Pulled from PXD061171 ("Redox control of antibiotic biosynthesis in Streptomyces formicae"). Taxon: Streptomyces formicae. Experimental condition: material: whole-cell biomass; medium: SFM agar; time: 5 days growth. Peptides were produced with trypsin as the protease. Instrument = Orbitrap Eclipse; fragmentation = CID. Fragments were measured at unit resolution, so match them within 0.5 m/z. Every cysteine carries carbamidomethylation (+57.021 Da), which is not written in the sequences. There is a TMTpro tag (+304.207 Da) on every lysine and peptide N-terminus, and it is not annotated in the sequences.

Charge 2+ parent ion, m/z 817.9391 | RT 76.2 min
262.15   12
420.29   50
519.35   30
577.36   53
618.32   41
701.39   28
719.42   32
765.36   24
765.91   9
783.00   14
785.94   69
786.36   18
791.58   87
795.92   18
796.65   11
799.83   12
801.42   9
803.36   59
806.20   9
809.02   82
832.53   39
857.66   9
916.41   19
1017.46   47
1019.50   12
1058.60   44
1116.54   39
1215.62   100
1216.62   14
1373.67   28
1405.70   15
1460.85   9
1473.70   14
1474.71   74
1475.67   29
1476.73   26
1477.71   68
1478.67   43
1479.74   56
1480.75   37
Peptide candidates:
1. DVVTLPEWESR | 0.99
Modified residues: only the fixed ones; Chemical formula: C67[13C]7H116N16[15N]2O23; Calculated monoisotopic mass: 1633.8636 Da; Intensity explained: 54%; Cleavages seen: 8 of 10; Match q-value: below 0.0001; Residues whose order the peaks leave open: P6-E7, W8-E9
Matched peaks: 1215.62 [y10], 809.02 [precursor-18(2+)], 803.36 [y6], 577.36 [y4], 420.29 [b1], 1017.46 [y8], 1058.60 [b7], 618.32 [b3], 1116.54 [y9], 832.53 [b5], 719.42 [b4], 519.35 [b2], 701.39 [b4-18], 1373.67 [b9], 916.41 [y7], 786.36 [y6-17], 1216.62 [y10 iso1], 262.15 [y2], 1460.85 [b10]